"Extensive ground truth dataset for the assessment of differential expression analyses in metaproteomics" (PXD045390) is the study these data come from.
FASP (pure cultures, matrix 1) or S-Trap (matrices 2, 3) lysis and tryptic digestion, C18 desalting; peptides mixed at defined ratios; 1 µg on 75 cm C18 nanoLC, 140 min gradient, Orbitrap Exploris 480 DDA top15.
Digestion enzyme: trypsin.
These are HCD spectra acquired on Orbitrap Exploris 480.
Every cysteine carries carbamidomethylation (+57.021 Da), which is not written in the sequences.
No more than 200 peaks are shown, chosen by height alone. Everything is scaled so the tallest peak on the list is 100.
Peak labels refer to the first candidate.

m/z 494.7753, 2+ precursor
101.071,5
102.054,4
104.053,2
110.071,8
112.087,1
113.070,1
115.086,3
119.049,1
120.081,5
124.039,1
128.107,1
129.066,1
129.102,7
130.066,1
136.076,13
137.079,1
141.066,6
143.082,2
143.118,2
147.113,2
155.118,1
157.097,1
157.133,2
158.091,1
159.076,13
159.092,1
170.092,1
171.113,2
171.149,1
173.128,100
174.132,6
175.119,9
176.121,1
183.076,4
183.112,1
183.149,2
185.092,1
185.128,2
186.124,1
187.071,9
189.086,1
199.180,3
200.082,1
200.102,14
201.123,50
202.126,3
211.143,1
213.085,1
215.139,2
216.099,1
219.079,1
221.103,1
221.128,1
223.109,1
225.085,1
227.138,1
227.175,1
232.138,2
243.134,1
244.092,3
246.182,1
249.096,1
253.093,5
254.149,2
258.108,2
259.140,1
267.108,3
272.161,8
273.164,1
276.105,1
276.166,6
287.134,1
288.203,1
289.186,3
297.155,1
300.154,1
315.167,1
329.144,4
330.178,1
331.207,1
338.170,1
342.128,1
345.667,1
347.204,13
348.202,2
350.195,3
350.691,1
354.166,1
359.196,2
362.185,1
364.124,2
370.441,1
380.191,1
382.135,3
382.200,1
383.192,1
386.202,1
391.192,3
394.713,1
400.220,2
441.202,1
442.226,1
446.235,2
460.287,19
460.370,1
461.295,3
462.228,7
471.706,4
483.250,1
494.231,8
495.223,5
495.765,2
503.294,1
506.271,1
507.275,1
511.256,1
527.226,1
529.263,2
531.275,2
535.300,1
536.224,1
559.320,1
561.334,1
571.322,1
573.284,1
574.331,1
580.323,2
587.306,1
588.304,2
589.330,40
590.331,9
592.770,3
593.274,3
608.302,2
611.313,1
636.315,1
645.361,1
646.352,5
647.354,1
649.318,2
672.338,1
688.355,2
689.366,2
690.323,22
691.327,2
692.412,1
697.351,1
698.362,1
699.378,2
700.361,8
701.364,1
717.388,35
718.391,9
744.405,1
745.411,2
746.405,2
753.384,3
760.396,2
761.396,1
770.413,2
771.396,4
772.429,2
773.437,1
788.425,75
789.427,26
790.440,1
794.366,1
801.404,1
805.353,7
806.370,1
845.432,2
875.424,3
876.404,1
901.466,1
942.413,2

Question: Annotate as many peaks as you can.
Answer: 175.119 y1+; 276.166 y2+; 347.204 y3+; 460.287 y4+; 589.330 y5+; 717.388 y6+; 359.196 y6++; 788.425 y7+; 394.713 y7++; 201.123 b2+; 272.161 b3+; 400.220 b4+; 529.263 b5+; 158.091 y1-NH3+; 259.140 y2-NH3+; 330.178 y3-NH3+; 571.322 y5-H2O+; 699.378 y6-H2O+; 700.361 y6-NH3+; 350.195 y6-H2O++; 770.413 y7-H2O+; 771.396 y7-NH3+; 386.202 y7-NH3++; 183.112 b2-H2O+; 254.149 b3-H2O+; 383.192 b4-NH3+; 173.128 a2+; 157.133 int(LA-CO); 185.128 int(LA); 200.102 int(AQ); 215.139 int(EI-CO); 243.134 int(EI); 258.108 int(QE); 329.144 int(AQE); 442.226 int(LAQE); 101.071 immonium Q; 102.054 immonium E; 112.087 immonium R-NH3; 174.132 a2+ iso1; 176.121 y1+ iso1; 202.126 b2+ iso1; 273.164 b3+ iso1; 590.331 y5+ iso1; 701.364 y6-NH3+ iso1; 718.391 y6+ iso1; 789.427 y7+ iso1

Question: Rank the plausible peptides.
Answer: SLAQEIATR 99%
Probably mixed in: GEILEHDPMASER (3+, m/z 495.23): 187.071 b2+; 300.154 b3+; 391.192 y3+; 462.228 y4+; 593.274 y5+; 690.323 y6+; 794.366 b7+; 805.353 y7+; 942.413 y8+